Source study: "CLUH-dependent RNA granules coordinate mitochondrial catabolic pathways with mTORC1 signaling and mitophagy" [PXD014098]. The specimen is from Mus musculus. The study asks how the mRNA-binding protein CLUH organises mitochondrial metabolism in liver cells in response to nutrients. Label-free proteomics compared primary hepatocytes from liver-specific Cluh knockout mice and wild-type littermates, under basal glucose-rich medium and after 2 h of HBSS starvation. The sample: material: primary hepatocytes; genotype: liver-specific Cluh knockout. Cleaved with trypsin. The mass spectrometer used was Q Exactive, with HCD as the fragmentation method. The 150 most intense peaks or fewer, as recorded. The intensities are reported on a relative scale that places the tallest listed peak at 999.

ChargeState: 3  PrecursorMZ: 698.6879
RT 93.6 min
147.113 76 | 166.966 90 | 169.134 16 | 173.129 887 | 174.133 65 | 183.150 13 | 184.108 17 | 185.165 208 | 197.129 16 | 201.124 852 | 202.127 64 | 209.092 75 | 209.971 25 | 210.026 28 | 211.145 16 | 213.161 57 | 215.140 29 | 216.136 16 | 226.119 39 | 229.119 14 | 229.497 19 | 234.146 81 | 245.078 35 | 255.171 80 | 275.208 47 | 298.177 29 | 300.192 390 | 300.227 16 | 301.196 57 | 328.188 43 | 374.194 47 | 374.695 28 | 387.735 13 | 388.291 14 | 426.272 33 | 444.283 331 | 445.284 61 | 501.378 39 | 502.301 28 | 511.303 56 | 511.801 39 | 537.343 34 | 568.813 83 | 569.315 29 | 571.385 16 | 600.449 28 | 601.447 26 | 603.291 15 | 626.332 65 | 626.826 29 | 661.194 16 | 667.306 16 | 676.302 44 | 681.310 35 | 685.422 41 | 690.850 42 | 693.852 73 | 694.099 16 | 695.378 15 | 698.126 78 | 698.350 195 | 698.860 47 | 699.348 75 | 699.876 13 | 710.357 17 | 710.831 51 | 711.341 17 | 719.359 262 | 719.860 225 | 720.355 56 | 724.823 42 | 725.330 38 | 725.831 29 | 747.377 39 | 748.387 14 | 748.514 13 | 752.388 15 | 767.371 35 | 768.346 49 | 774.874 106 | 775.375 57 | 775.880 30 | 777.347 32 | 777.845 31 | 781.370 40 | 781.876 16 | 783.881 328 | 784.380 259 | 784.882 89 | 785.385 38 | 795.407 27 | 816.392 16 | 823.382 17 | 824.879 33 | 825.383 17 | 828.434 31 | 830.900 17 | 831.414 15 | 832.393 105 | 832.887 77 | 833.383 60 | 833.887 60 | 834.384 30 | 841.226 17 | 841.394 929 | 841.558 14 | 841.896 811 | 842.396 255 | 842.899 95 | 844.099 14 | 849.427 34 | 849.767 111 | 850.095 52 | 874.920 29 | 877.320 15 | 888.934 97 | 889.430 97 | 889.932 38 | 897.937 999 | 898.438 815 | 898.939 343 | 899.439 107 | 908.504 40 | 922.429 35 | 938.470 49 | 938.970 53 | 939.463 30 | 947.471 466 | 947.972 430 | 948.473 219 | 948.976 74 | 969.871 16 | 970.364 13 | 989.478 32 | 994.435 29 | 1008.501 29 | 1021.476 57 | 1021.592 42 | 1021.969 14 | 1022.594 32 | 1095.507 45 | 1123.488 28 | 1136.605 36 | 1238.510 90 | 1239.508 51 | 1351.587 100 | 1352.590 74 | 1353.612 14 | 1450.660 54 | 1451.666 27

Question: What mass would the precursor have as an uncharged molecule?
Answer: Mass (neutral) 2093.042 Da, computed as (m/z − 1.00728) × 3.

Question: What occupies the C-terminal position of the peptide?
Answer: The residue is lysine (K).

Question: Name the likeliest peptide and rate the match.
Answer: SLVIDEGEDDLGRGGHPLSK
Est. probability: 99%

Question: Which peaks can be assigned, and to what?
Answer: 897.937 y17++, 841.394 y16++, 173.129 a2+, 201.124 b2+, 898.438 y17++ isotope, 841.896 y16++ isotope, 947.471 y18++, 947.972 y18++ isotope, 300.192 b3+, 898.939 y17++ 2nd isotope, 444.283 y4+, 783.881 y15++, 719.359 y14++, 784.380 y15++ isotope, 842.396 y16++ 2nd isotope, 719.860 y14++ isotope, 948.473 y18++ 2nd isotope, 185.165 internal LV-CO, 899.439 y17++ 3rd isotope, 774.874 y15-H2O++, 832.393 y16-H2O++, 889.430 y17-H2O++ isotope, 888.934 y17-H2O++, 842.899 y16++ 3rd isotope, 784.882 y15++ 2nd isotope, 568.813 y11++, 234.146 y2+, 832.887 y16-H2O++ isotope, 147.113 y1+, 948.976 y18++ 3rd isotope, 174.133 a2+ isotope, 626.332 y12++, 202.127 b2+ isotope, 445.284 y4+ isotope, 833.383 y16-H2O++ 2nd isotope, 833.887 y16-H2O++ 3rd isotope, 775.375 y15-H2O++ isotope, 213.161 internal LV, 301.196 b3+ isotope, 511.303 y10++, 938.970 y18-H2O++ isotope, 938.470 y18-H2O++, 328.188 internal VID, 690.850 y13++, 1021.592 y10+, 908.504 y9+, 511.801 y10++ isotope, 785.385 y15++ 3rd isotope, 889.932 y17-H2O++ 2nd isotope, 245.078 internal DE, 426.272 y4-H2O+, 1022.594 y10+ isotope, 775.880 y15-H2O++ 2nd isotope, 939.463 y18-H2O++ 2nd isotope, 569.315 y11++ isotope, 298.177 internal PLS, 710.357 y14-H2O++, 216.136 y2-H2O+, 211.145 internal PL, 229.119 internal ID, 183.150 internal PL-CO

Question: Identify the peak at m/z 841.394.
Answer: The m/z 841.394 peak is y16++, meaning the last 16 residues (DEGEDDLGRGGHPLSK), charge 2+.

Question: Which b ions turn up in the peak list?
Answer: b2 and b3.

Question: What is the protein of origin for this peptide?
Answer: Copper chaperone for superoxide dismutase (Ccs, Q9WU84), residues 197 to 216.

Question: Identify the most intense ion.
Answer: The ion y17++ gives the peak at m/z 897.937; it corresponds to the last 17 residues (IDEGEDDLGRGGHPLSK), charge 2+.